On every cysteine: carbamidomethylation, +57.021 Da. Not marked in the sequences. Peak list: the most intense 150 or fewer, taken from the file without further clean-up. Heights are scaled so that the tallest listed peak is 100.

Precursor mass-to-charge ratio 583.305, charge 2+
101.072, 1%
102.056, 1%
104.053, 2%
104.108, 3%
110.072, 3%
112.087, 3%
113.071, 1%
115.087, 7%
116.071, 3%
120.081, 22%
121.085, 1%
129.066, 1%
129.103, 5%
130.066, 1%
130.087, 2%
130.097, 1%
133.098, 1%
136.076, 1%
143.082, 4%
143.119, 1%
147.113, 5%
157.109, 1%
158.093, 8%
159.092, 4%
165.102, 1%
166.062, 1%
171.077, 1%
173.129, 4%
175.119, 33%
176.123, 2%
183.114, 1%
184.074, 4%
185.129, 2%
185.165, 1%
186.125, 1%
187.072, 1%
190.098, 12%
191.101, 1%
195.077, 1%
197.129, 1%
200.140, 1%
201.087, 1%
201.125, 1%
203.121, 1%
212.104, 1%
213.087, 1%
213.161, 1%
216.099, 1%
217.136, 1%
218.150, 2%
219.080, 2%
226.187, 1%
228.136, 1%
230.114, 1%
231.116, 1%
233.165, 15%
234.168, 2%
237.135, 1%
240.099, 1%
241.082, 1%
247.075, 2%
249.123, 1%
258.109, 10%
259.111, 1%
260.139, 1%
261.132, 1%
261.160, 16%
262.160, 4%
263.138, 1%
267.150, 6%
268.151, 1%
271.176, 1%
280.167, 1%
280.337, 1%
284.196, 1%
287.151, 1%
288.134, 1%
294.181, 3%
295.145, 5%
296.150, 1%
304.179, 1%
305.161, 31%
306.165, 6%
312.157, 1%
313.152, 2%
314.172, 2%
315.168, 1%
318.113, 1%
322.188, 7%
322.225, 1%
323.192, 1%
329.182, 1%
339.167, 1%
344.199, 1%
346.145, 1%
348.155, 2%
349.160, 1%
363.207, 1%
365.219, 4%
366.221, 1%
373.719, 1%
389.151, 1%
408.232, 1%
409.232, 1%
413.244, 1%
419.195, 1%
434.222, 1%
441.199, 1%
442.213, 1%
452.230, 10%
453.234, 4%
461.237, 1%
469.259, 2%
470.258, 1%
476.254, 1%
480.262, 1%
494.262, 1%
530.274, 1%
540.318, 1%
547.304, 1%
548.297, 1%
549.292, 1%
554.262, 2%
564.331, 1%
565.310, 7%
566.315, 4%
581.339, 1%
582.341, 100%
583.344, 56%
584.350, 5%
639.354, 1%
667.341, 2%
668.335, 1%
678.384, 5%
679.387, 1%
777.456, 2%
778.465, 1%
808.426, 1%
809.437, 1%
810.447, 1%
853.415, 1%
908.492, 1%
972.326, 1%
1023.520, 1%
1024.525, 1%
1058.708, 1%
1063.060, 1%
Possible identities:
  AADMVLAEFAK - probable, 90%
PTMs: none; Chemical formula: C52H84N12O16S; Theoretical neutral mass: 1164.5849 Da; Matched intensity: 17%; Bond coverage: 8 of 10; From protein: sterol 22-desaturase (NCU05278, Q7S8K7); Organism: Neurospora crassa; Measured neutral mass: 1164.595 Da; Order taken from the database: L6-A7
Peak assignments: immonium F at 120.081 | b3 at 258.109 | a2 at 115.087 | y1 at 147.113 | y1-H2O at 129.103 | y6 at 678.384 | b2 at 143.082 | y3 at 365.219 | y1-NH3 at 130.087 | y2 at 218.150 | int. AEF at 348.155 | y7 at 777.456 | int. LAE at 314.172 | immonium M at 104.053 | int. DMV at 346.145 | b3-H2O at 240.099 | y4 at 494.262 | y6 iso1 at 679.387 | immonium F iso1 at 121.085 | y2-NH3 at 201.125 | int. AEFA at 419.195 | a3 at 230.114 | b3 iso1 at 259.111 | y2-H2O at 200.140 | y7 iso1 at 778.465 | y8 at 908.492 | y9 iso1 at 1024.525 | y9 at 1023.520 | int. MVL at 344.199 | y4-H2O at 476.254 | b4 at 389.151 | int. LAEF at 461.237 | int. VLA at 284.196 | int. AEF iso1 at 349.160 | immonium E at 102.056 | y3 iso1 at 366.221 | int. ADM at 318.113

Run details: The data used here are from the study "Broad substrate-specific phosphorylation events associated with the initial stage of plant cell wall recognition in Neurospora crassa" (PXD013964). Sample: Neurospora crassa. Conditions of this sample: strain: FGSC 2489; genotype: wild type; medium: Vogel's salts, pre-grown on 2% sucrose; treatment: cellobiose; dose: 0.5%; time: 2 minute. For digestion, trypsin was used. Data were collected on Q Exactive.